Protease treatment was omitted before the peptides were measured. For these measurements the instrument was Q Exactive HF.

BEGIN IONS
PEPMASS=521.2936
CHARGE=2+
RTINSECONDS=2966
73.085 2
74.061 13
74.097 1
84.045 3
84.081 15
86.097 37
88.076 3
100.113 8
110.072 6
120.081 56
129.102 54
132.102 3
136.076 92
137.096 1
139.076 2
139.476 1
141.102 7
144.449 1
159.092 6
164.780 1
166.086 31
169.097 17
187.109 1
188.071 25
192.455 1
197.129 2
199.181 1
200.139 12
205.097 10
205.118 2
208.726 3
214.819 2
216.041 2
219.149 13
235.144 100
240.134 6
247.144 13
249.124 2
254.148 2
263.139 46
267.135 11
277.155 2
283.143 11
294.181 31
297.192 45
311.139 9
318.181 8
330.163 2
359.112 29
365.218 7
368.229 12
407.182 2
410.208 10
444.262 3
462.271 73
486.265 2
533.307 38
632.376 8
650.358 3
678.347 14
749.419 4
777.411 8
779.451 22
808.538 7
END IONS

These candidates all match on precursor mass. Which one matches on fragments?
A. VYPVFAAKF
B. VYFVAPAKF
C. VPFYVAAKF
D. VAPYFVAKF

B, namely VYFVAPAKF. Matched b and y fragment ions: 5 for A, 9 for B, 4 for C and 3 for D.

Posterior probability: 99%
Identified fragments:
84.081 → imm(K-NH3)
120.081 → imm(F)
136.076 → imm(Y)
141.102 → internal-AP-CO
166.086 → y(1)
169.097 → internal-AP
200.139 → internal-AK
219.149 → internal-FV-CO
235.144 → a(2)
240.134 → internal-APA
247.144 → internal-FV
263.139 → b(2)
277.155 → y(2)-NH3
283.143 → internal-YF-CO
294.181 → y(2)
297.192 → internal-PAK
311.139 → internal-YF
318.181 → internal-FVA
365.218 → y(3)
368.229 → internal-APAK
410.208 → b(3)
444.262 → y(4)-H2O
462.271 → y(4)
533.307 → y(5)
632.376 → y(6)
779.451 → y(7)